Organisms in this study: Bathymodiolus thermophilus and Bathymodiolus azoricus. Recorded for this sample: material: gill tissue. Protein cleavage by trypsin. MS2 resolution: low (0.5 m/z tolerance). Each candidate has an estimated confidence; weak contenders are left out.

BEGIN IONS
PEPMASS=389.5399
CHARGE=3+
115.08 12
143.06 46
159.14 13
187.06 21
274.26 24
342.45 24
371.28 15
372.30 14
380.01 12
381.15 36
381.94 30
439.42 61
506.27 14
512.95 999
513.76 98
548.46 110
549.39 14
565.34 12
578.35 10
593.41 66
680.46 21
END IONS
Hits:
* AAFDLASDKTK [0.99]
Mods: none
Chemical formula: C51H83N13O18
Theoretical neutral mass: 1165.5979 Da
Intensity explained: 76%
Observed mass: 1165.598 Da
What each peak is: 512.95 [y9^2], 548.46 [y10^2], 439.42 [y8^2], 143.06 [b2], 342.45 [y9^3], 578.35 [y5]